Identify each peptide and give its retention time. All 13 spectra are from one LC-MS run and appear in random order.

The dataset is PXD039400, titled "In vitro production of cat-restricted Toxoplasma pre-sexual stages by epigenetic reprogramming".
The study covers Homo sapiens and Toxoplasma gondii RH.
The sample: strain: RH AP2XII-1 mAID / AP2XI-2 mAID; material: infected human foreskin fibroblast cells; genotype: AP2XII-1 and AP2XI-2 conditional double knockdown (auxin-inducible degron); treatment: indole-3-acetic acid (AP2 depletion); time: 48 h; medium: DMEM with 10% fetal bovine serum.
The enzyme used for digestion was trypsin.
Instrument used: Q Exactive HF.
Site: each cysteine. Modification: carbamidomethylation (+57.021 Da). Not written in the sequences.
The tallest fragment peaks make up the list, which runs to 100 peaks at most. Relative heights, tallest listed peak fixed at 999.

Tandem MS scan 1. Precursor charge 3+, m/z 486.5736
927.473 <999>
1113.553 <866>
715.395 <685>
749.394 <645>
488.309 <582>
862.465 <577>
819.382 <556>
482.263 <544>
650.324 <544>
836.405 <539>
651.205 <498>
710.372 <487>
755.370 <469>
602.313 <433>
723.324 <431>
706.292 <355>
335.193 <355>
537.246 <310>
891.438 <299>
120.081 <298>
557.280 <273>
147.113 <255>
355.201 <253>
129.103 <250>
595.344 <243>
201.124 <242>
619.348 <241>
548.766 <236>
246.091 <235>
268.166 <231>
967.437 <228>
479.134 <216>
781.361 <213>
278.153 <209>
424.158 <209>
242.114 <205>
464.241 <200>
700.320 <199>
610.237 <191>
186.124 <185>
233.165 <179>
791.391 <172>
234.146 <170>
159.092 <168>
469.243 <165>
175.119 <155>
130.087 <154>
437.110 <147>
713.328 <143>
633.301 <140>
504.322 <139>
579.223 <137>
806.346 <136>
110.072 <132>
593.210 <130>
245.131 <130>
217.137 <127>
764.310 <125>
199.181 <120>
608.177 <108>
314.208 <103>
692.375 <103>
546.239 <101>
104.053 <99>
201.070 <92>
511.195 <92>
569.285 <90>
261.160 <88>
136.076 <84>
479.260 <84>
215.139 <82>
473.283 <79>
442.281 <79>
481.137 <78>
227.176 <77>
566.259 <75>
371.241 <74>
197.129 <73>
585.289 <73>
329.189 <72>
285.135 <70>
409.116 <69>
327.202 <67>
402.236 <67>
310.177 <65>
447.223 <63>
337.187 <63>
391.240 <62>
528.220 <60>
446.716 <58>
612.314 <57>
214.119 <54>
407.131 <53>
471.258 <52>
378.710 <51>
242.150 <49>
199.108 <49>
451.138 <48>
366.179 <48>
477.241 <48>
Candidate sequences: {"MNVWGNHDLLMK": "confident"}
Peaks accounted for:
104.053 → imm. M
110.072 → imm. H
129.103 → y1-H2O
130.087 → y1-NH3
147.113 → y1
159.092 → imm. W
246.091 → b2
278.153 → y2
310.177 → y5²⁺
366.179 → int HDL
378.710 → y6²⁺
391.240 → y3
424.158 → int GNHD
464.241 → y8²⁺
479.260 → int HDLL
504.322 → y4
548.766 → y9-NH3²⁺
557.280 → y9²⁺
619.348 → y5
927.473 → y8
1113.553 → y9
Recorded at 126.9 min

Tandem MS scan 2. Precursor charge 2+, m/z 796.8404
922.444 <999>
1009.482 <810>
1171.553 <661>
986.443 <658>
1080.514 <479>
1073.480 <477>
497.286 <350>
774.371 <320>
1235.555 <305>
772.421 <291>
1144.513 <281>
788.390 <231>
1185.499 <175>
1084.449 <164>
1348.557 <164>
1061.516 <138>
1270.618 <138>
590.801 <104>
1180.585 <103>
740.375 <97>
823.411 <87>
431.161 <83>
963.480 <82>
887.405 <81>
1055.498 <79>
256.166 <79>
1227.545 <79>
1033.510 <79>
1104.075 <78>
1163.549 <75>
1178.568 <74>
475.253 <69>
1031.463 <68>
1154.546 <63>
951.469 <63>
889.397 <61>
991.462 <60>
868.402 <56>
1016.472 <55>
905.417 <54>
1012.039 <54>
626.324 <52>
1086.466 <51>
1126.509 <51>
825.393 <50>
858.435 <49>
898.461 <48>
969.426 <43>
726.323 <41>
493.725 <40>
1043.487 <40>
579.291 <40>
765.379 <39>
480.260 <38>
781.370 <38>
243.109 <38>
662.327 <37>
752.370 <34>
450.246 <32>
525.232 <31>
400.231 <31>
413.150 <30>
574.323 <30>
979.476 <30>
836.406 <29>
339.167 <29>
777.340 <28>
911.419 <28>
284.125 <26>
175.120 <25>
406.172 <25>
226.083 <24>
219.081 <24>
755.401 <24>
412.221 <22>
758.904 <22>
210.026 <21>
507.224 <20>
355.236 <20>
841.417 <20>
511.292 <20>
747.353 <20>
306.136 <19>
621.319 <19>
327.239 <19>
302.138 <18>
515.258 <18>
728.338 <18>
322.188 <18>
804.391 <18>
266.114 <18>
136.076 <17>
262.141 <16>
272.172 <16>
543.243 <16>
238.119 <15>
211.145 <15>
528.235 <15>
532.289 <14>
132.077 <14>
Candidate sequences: {"ETAM[Oxidation]ASPYM[Oxidation]EQFR": "confident"}
Peaks accounted for:
136.076 → imm. Y
175.120 → y1
284.125 → b3-H2O
302.138 → b3
322.188 → y2
431.161 → b4-H2O
450.246 → y3
493.725 → y7²⁺
528.235 → y8-H2O²⁺
543.243 → b6-CH4SO
579.291 → y4
662.327 → y5-CH4SO
726.323 → y5
825.393 → y6-CH4SO
889.397 → y6
922.444 → y7-CH4SO
969.426 → y7-NH3
986.443 → y7
1009.482 → y8-CH4SO
1073.480 → y8
1080.514 → y9-CH4SO
1126.509 → y9-H2O
1144.513 → y9
1227.545 → y10-CH4SO
Another precursor seems to contribute: AALVYGQM[Oxidation]NEPPGAR [z=2] - b3 256.166, b4 355.236, y4 400.231, y5 497.286, y6 626.324, y7 740.375, y8 887.405, y11 1235.555
Recorded at 54.2 min

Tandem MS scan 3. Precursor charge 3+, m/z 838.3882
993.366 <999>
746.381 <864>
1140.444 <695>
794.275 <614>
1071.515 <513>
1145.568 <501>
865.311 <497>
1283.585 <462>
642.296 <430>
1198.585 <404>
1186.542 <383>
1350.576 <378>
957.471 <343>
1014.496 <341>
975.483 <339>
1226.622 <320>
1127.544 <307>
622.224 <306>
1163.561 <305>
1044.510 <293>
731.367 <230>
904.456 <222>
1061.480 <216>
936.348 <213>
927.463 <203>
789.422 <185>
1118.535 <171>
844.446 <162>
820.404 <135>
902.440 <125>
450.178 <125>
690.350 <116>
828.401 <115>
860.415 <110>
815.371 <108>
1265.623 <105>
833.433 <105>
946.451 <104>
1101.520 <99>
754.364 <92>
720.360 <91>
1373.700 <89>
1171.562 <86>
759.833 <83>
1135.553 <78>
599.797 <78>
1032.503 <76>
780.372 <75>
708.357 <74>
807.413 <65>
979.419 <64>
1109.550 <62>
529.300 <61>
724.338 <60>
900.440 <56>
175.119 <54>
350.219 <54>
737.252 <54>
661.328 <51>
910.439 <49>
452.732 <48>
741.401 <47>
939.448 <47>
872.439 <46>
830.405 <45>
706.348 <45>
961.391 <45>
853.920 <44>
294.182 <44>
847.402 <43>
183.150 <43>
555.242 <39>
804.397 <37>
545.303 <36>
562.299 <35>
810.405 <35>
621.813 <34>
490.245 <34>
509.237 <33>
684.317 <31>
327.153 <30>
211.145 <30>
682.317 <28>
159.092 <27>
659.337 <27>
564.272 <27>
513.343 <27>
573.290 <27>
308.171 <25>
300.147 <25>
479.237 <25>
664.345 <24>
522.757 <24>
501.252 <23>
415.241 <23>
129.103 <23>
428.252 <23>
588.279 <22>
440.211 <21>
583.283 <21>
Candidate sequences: {"VLHPDQVDASTPLFGAAGDGDCDR": "confident"}
Peaks accounted for:
175.119 → y1
183.150 → int PL-CO
211.145 → int PL
350.219 → b3
440.211 → int PDQV
450.178 → y3
452.732 → b8²⁺
479.237 → b9-H2O²⁺
522.757 → b10-H2O²⁺
555.242 → int PDQVD
562.299 → b5
573.290 → b11-H2O²⁺
621.813 → b12-H2O²⁺
622.224 → y5
690.350 → b6
737.252 → y6
789.422 → b7
794.275 → y7
865.311 → y8
904.456 → b8
936.348 → y9
946.451 → b19²⁺
957.471 → b9-H2O
975.483 → b9
993.366 → y10
1032.503 → b21²⁺
1044.510 → b10-H2O
1140.444 → y11
1145.568 → b11-H2O
1163.561 → b11
1350.576 → y13
1373.700 → b13
Recorded at 108.2 min

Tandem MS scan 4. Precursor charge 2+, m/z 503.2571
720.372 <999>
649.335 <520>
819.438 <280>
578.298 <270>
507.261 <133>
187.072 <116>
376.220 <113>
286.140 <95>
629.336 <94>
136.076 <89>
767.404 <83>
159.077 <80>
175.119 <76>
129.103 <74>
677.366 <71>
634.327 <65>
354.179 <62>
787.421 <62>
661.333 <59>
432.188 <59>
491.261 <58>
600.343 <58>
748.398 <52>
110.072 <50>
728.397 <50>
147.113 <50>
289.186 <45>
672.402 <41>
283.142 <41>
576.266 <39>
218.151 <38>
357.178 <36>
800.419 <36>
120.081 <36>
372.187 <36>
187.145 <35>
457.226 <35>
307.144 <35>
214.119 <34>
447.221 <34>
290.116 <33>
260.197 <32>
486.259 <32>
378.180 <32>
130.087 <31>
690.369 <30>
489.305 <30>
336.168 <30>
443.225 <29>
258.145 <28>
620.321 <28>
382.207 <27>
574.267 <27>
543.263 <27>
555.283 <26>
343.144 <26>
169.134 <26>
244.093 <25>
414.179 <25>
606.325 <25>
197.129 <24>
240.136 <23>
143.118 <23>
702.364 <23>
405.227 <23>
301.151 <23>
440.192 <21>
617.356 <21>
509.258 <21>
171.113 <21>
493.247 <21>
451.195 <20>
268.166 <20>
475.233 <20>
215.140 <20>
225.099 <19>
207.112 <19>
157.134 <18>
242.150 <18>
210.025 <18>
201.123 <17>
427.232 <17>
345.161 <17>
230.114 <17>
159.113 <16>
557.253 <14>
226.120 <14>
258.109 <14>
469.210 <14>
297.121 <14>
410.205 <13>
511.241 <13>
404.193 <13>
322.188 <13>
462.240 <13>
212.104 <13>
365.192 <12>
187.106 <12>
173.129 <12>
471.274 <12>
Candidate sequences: {"DAVAAAMSAAK": "confident"}
Peaks accounted for:
129.103 → y1-H2O
130.087 → y1-NH3
143.118 → int AV-CO
147.113 → y1
159.077 → a2
171.113 → int AV
187.072 → b2
201.123 → y2-NH3
212.104 → int SAA-H2O
214.119 → int AAA
218.151 → y2
230.114 → int SAA
242.150 → int AVA
258.145 → a3
286.140 → b3
289.186 → y3
290.116 → int AMS
345.161 → int AAAM
357.178 → b4
376.220 → y4
410.205 → b5-H2O
507.261 → y5
578.298 → y6
649.335 → y7
702.364 → y8-H2O
720.372 → y8
819.438 → y9
Recorded at 57.3 min

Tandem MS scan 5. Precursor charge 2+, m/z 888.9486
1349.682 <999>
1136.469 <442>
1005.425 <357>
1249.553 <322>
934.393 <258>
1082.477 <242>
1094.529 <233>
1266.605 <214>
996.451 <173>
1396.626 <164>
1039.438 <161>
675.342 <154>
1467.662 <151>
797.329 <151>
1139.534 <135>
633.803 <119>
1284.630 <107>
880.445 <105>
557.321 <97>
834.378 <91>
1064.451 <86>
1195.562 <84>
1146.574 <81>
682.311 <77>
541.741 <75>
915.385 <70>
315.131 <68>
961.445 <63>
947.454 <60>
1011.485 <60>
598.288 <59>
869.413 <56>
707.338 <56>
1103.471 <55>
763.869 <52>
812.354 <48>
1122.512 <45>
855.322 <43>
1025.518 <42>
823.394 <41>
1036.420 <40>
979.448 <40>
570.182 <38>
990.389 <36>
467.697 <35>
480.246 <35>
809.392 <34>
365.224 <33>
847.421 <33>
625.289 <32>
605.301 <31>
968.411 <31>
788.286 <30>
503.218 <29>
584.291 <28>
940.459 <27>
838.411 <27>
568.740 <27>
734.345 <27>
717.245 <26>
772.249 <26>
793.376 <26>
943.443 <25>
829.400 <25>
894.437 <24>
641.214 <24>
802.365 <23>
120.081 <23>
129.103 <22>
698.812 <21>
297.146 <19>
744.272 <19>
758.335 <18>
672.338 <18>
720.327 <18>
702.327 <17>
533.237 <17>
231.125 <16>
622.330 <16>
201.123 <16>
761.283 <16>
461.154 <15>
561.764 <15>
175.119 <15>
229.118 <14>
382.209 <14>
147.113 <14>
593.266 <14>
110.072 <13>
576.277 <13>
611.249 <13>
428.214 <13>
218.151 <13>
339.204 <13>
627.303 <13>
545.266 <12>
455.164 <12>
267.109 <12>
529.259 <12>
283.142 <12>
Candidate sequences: {"GEQIPIQMAHDWPVR": "confident"}
Peaks accounted for:
110.072 → imm. H
175.119 → y1
315.131 → b3
339.204 → int QIP
428.214 → b4
557.321 → y4
561.764 → y9-NH3²⁺
672.338 → y5
675.342 → y11²⁺
793.376 → b14-NH3²⁺
880.445 → y7
1011.485 → y8
1122.512 → y9-NH3
1139.534 → y9
1349.682 → y11
Recorded at 145.8 min

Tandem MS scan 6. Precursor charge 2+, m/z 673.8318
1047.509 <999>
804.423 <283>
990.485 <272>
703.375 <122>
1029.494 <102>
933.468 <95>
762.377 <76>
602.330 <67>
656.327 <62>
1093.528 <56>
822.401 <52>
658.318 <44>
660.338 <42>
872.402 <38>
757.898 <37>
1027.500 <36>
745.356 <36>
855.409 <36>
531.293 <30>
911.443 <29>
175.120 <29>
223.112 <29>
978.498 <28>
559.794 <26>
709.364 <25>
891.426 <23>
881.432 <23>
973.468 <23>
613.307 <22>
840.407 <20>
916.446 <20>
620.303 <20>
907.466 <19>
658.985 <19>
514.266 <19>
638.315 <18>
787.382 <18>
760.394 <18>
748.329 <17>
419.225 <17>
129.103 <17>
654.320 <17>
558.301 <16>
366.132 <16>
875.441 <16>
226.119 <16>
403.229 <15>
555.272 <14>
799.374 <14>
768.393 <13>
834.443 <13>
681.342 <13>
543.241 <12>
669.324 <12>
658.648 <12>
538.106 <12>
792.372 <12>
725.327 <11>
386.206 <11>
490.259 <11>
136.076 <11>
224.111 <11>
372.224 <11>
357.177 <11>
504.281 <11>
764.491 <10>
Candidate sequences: {"ADIGGETTAQVER": "confident"}
Peaks accounted for:
175.120 → y1
357.177 → b4
386.206 → y3-NH3
403.229 → y3
514.266 → y4-NH3
531.293 → y4
543.241 → b6
602.330 → y5
638.315 → y12²⁺
703.375 → y6
804.423 → y7
916.446 → y8-NH3
933.468 → y8
973.468 → y9-NH3
990.485 → y9
1029.494 → y10-H2O
1047.509 → y10
Recorded at 49.4 min

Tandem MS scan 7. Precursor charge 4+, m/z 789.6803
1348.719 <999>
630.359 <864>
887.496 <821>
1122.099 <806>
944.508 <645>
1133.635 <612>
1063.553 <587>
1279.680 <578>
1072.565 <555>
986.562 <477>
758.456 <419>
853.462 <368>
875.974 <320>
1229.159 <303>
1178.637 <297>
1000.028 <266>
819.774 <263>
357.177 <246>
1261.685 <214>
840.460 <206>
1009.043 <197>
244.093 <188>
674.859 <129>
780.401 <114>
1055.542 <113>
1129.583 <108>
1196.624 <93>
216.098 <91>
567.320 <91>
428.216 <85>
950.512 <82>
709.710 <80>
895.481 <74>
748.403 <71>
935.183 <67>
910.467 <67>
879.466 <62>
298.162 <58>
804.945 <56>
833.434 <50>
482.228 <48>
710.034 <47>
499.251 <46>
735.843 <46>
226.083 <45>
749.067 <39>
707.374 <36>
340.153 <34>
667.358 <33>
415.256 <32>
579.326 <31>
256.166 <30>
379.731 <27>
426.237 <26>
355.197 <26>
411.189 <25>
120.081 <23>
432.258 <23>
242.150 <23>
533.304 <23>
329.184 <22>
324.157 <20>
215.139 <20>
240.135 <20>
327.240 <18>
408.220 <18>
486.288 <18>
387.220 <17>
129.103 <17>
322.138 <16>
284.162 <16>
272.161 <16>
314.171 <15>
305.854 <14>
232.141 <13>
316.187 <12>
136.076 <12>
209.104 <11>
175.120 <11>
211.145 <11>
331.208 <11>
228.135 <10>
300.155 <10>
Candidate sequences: {"NELAAVTTLVQQHAAFISQFVEKPTTVGR": "confident"}
Peaks accounted for:
120.081 → imm. F
175.120 → y1
209.104 → int HA
215.139 → int TL
216.098 → a2
226.083 → b2-H2O
228.135 → int VQ
232.141 → y2
242.150 → int AAV
244.093 → b2
256.166 → int LAA
272.161 → int AVT
300.155 → int PTT
314.171 → int ELA
316.187 → int TTL
329.184 → a3
331.208 → y3
340.153 → b3-NH3
355.197 → int EKP
357.177 → b3
379.731 → y7²⁺
411.189 → b4-NH3
415.256 → int VTTL
428.216 → b4
432.258 → y4
482.228 → b5-NH3
499.251 → b5
533.304 → y5
567.320 → y10²⁺
630.359 → y6
674.859 → y12²⁺
748.403 → y20³⁺
758.456 → y7
804.945 → y14²⁺
819.774 → y22³⁺
840.460 → y15²⁺
853.462 → y23³⁺
875.974 → y16²⁺
887.496 → y8
895.481 → b9-H2O
944.508 → y17²⁺
986.562 → y9
1000.028 → y18-NH3²⁺
1063.553 → y19-H2O²⁺
1072.565 → y19²⁺
1122.099 → y20²⁺
1133.635 → y10
1178.637 → y21²⁺
1229.159 → y22²⁺
1261.685 → y11
1279.680 → y23²⁺
1348.719 → y12
Recorded at 346.0 min

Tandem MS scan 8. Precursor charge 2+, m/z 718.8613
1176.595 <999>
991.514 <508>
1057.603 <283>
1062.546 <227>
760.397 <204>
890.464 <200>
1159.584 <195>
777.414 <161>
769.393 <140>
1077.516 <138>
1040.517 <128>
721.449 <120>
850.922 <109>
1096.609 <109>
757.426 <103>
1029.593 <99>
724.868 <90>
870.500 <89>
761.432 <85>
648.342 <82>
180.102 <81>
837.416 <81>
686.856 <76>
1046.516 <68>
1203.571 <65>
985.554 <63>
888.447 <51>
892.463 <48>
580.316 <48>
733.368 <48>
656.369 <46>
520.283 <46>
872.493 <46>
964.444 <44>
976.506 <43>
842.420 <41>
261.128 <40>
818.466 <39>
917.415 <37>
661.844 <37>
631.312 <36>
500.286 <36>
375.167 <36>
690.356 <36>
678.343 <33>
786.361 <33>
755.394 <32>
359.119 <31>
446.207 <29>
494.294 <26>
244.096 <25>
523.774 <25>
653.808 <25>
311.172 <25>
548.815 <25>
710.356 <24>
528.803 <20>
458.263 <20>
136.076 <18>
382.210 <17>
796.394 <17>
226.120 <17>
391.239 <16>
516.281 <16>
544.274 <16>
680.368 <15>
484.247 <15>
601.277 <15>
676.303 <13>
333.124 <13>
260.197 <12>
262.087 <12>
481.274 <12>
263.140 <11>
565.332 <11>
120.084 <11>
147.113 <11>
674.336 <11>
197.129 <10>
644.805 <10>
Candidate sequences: {"LM[Oxidation]NATEIQEMLK": "confident"}
Peaks accounted for:
147.113 → y1
197.129 → b2-CH4SO
260.197 → y2
261.128 → b2
262.087 → int M[Oxidation]N
311.172 → b3-CH4SO
333.124 → int M[Oxidation]NA
375.167 → b3
382.210 → b4-CH4SO
391.239 → y3
446.207 → b4
520.283 → y4
631.312 → y5-NH3
648.342 → y5
653.808 → y11-NH3²⁺
676.303 → b6
710.356 → parent-NH3²⁺
761.432 → y6
890.464 → y7
991.514 → y8
1062.546 → y9
1159.584 → y10-NH3
1176.595 → y10
Recorded at 122.0 min

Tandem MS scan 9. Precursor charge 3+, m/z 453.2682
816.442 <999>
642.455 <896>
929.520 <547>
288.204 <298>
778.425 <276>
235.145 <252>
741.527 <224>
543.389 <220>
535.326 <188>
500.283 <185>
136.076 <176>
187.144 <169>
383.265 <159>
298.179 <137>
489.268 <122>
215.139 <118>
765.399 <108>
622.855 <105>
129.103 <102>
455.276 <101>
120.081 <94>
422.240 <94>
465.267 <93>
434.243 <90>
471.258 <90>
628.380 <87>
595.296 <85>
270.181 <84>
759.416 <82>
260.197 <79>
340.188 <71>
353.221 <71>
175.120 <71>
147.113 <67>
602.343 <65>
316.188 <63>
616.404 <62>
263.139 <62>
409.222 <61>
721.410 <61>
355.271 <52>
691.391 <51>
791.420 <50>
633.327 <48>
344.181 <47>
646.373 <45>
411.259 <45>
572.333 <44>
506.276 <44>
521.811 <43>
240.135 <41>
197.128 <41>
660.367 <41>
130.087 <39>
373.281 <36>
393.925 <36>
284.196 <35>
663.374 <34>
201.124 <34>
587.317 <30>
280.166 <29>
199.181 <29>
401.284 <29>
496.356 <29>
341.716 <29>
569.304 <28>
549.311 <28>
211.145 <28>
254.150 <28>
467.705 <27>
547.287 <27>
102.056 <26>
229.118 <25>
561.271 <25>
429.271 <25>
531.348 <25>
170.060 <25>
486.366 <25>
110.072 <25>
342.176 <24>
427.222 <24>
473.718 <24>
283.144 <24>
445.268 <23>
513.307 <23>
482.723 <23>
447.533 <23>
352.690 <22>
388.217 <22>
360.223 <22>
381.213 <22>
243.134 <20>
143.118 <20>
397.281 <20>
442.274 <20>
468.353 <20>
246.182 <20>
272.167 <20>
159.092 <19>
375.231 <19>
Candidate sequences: {"ITTLLGMKPDLR": "confident"}
Peaks accounted for:
175.120 → y1
187.144 → a2
197.128 → b2-H2O
215.139 → b2
284.196 → int LLG
288.204 → y2
298.179 → b3-H2O
316.188 → b3
411.259 → b4-H2O
429.271 → b4
465.267 → y8²⁺
500.283 → y4
521.811 → y9²⁺
572.333 → y10²⁺
622.855 → y11²⁺
628.380 → y5
759.416 → y6
816.442 → y7
929.520 → y8
Recorded at 126.5 min

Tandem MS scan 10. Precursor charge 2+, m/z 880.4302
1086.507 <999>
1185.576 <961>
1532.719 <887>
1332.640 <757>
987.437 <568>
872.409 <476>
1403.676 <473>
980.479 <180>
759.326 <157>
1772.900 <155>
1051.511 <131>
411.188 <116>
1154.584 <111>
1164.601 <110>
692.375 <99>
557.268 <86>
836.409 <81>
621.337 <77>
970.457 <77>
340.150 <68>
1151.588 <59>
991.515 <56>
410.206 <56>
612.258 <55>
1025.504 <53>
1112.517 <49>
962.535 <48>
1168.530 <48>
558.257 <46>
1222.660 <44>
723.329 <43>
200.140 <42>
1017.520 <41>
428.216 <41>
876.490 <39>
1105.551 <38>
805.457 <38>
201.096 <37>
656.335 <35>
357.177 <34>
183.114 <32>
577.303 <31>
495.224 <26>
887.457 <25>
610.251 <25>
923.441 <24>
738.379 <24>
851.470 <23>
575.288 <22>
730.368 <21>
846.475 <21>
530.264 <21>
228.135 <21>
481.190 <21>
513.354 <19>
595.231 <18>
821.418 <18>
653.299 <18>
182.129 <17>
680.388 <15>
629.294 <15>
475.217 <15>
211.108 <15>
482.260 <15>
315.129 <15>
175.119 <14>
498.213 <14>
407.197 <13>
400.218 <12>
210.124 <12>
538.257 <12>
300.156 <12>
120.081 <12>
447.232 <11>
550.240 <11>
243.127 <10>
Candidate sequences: {"QVEAFVVDLFNYCR": "confident"}
Peaks accounted for:
120.081 → imm. F
175.119 → y1
200.140 → a2
210.124 → b2-H2O
211.108 → b2-NH3
228.135 → b2
300.156 → int VEA
340.150 → b3-NH3
357.177 → b3
400.218 → a4
410.206 → b4-H2O
411.188 → b4-NH3
428.216 → b4
481.190 → y3-NH3
498.213 → y3
557.268 → b5-H2O
558.257 → b5-NH3
575.288 → b5
595.231 → y4-NH3
612.258 → y4
656.335 → b6-H2O
759.326 → y5
872.409 → y6
987.437 → y7
1086.507 → y8
1185.576 → y9
1332.640 → y10
1403.676 → y11
1532.719 → y12
Recorded at 274.7 min

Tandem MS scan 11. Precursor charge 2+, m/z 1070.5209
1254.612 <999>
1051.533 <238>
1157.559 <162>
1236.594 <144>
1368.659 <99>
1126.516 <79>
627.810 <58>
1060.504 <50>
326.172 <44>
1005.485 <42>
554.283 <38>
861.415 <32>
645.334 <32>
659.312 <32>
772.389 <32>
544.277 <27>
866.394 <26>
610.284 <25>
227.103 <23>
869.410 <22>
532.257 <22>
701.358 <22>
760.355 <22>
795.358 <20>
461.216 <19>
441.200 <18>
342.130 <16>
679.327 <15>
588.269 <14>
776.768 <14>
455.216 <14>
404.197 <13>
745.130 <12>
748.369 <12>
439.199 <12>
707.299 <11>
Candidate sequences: {"IDPEVFANPPAQTDNAAGNAK": "confident"}
Peaks accounted for:
227.103 → int PE
326.172 → b3
342.130 → int DPE
441.200 → int DPEV
455.216 → b4
544.277 → int PEVFA
554.283 → b5
610.284 → int PPAQTD
627.810 → y13²⁺
645.334 → y7
701.358 → b6
760.355 → y8
772.389 → b7
861.415 → y9
869.410 → b8-NH3
1060.504 → y11
1157.559 → y12
1236.594 → y13-H2O
1254.612 → y13
1368.659 → y14
Recorded at 81.1 min

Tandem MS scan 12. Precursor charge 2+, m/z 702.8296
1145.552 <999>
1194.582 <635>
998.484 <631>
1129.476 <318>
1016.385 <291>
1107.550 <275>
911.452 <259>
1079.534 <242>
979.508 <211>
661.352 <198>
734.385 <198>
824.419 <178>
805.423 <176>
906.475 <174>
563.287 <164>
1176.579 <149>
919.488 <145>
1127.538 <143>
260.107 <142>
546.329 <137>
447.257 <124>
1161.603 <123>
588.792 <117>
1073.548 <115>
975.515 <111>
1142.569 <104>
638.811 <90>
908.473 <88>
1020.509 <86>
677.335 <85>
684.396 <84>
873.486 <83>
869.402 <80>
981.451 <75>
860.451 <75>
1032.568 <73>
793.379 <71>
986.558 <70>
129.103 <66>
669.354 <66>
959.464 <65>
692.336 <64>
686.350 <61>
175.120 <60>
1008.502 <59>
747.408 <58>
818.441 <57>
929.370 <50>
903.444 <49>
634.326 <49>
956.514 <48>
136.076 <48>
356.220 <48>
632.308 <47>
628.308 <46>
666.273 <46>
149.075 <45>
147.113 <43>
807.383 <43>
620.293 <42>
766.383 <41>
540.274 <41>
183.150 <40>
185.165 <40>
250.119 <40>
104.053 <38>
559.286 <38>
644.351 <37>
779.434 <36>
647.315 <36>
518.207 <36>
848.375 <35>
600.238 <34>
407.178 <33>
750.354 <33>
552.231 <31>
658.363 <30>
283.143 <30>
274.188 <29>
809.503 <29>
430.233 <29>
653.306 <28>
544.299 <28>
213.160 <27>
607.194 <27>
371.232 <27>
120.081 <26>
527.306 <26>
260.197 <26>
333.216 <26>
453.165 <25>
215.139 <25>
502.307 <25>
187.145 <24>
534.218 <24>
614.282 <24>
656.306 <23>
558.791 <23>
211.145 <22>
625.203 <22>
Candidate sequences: {"MQFSSYDVNSVK": "confident"}
Peaks accounted for:
104.053 → imm. M
120.081 → imm. F
129.103 → y1-H2O
136.076 → imm. Y
147.113 → y1
260.107 → b2
333.216 → y3
407.178 → b3
430.233 → y4-NH3
447.257 → y4
453.165 → int SSYD
546.329 → y5
628.308 → y11-H2O²⁺
661.352 → y6
807.383 → y7-NH3
824.419 → y7
911.452 → y8
981.451 → y9-NH3
998.484 → y9
1127.538 → y10-H2O
1145.552 → y10
Recorded at 72.3 min

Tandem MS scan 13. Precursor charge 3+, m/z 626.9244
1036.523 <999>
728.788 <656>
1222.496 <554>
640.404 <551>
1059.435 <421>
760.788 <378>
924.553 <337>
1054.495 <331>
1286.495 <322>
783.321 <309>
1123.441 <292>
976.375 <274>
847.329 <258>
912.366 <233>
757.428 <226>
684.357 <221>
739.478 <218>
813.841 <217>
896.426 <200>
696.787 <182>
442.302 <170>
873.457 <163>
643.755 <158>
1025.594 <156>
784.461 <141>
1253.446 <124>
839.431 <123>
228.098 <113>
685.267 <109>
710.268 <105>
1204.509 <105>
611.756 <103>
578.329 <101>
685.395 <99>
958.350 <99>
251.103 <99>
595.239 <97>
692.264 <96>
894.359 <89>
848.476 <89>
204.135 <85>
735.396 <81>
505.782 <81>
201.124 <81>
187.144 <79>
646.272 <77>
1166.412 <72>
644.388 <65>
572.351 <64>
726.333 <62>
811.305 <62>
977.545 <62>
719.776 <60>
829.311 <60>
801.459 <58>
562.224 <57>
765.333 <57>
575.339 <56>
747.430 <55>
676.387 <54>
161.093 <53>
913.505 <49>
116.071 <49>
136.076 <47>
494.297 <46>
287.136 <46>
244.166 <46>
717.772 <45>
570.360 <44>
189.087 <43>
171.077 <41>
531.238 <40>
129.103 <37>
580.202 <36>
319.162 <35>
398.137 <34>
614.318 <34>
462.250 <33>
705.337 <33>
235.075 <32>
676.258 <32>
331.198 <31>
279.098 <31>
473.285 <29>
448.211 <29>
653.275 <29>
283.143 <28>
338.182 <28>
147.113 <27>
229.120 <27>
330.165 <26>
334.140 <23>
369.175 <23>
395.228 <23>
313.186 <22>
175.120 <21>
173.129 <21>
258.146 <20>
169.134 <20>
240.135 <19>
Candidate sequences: {"STGISM[Oxidation]YFEHDM[Oxidation]EDGK": "confident"}
Peaks accounted for:
129.103 → y1-H2O
136.076 → imm. Y
147.113 → y1
161.093 → a2
171.077 → b2-H2O
189.087 → b2
204.135 → y2
228.098 → b3-H2O
240.135 → int GIS-H2O
258.146 → int GIS
319.162 → y3
398.137 → int SM[Oxidation]Y
562.224 → y9²⁺
595.239 → y5
611.756 → y10-CH4SO²⁺
643.755 → y10²⁺
646.272 → y6-CH4SO
692.264 → y6-H2O
710.268 → y6
728.788 → y12-CH4SO²⁺
760.788 → y12²⁺
829.311 → y7-H2O
847.329 → y7
912.366 → y8-CH4SO
976.375 → y8
1059.435 → y9-CH4SO
1123.441 → y9
1286.495 → y10
Another precursor seems to contribute: GEGPEVDVNLPK [z=2] - y2 244.166, y5 570.360, y6 685.395, y7 784.461, y8 913.505
Recorded at 72.9 min